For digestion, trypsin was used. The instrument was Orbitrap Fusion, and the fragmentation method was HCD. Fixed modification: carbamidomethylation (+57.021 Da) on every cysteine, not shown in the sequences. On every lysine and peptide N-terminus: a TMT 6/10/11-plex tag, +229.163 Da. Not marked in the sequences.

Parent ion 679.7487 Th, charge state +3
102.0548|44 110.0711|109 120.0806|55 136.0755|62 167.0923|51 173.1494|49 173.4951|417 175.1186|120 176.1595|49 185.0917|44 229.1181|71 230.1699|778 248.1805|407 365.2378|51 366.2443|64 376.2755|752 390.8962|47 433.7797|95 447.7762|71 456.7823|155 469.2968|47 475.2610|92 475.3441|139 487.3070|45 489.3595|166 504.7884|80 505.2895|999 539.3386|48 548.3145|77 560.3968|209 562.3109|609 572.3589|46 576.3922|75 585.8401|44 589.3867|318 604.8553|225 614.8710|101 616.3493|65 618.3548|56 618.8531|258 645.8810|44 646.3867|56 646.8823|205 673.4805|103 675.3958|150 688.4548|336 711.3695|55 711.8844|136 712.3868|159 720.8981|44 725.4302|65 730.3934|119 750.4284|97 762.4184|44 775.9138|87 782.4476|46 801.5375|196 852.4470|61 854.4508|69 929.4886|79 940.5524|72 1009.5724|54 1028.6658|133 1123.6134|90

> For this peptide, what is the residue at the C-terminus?
K, lysine.

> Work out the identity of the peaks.
- 136.0755: immonium Y
- 230.1699: whole tag
- 366.2443: b3++
- 376.2755: y1
- 447.7762: b4++
- 475.3441: y2
- 505.2895: b5++
- 562.3109: b6++
- 589.3867: y3
- 618.8531: b7++
- 675.3958: b8++
- 688.4548: y4
- 801.5375: y5
- 1009.5724: b5
- 1028.6658: y7
- 1123.6134: b6

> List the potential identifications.
KGSYN(deam)NIIVNVK, probability 98%

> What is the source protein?
Laminin subunit alpha-2 (A0A8D1AS40), residues 2273 to 2284; the same sequence is also encoded elsewhere (other genes: 17).

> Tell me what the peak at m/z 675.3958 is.
m/z 675.3958 is due to b8++, that is, the first 8 residues (KGSYNNII), charge 2+.